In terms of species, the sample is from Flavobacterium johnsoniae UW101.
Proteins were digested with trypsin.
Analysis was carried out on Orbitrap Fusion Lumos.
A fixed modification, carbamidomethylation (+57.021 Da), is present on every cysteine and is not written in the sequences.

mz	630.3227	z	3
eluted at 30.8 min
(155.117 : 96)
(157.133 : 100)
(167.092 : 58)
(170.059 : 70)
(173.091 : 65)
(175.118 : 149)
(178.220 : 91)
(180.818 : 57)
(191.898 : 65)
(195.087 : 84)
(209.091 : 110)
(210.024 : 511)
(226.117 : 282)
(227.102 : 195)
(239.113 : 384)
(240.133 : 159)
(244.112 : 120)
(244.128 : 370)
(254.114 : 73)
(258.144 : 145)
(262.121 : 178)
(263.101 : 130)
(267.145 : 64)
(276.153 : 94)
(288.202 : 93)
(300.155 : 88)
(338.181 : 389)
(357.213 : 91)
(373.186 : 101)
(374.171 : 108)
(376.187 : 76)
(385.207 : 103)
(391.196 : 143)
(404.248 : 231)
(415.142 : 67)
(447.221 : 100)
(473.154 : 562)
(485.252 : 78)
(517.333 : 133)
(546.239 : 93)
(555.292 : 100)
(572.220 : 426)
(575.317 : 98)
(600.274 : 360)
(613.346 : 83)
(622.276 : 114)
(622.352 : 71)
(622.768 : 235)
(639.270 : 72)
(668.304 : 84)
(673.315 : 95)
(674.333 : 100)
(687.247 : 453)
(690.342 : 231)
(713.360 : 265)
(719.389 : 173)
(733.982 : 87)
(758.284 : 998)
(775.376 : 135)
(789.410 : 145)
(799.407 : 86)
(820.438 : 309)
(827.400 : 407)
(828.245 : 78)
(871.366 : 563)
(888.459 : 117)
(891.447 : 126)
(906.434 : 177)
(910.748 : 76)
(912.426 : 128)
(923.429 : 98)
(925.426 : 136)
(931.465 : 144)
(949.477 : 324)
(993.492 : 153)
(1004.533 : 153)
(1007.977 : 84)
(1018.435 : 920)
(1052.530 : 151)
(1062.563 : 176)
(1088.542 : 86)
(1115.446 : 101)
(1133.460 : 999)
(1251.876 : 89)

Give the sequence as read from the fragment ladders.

Neutral precursor mass: 1887.946 Da, from m/z 630.3227 at charge 3+.

Take water plus a proton (19.018) as the start and read the y series from the C-terminus:
y2 276.153: +257.135 = a gap, perhaps A + W, or E + K, or R + T
y3 404.248: +128.095 = K
y4 517.333: +113.085 = L/I
y6 719.389: +202.056 = a gap, perhaps D + S
y7 820.438: +101.049 = T
y8 949.477: +129.039 = E
y9 1062.563: +113.086 = L/I
MH+ exceeds the last y ion by 826.39, corresponding to a gap of unknown composition

Reading from the N-terminal end, the b series starts at a proton (1.007):
b2 239.113: +238.106 = a gap, perhaps H + T
b3 338.181: +99.068 = V
b4 485.252: +147.071 = F
b5 600.274: +115.022 = D
b6 713.360: +113.086 = L/I
b7 827.400: +114.040 = N

From these steps alone: <gap 238.106>VFDLNLET<gap 202.056>LK<gap 257.135>. Each L may be isoleucine.

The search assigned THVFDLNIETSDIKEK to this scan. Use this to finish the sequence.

238.106 = TH (calculated 238.107)
202.056 = SD (calculated 202.059)
257.135 = EK (calculated 257.138)
Its calculated mass is 1887.958 Da, and the precursor gives 1887.946.

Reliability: near certain, 99%
Ion assignments:
m/z 239.11: b2
m/z 258.14: y2-H2O
m/z 276.15: y2
m/z 338.18: b3
m/z 357.21: internal DIK
m/z 376.19: internal FDL
m/z 404.25: y3
m/z 485.25: b4
m/z 517.33: y4
m/z 600.27: b5
m/z 713.36: b6
m/z 719.39: y6
m/z 799.41: a7
m/z 820.44: y7
m/z 827.40: b7
m/z 931.47: y8-H2O
m/z 949.48: y8
m/z 1062.56: y9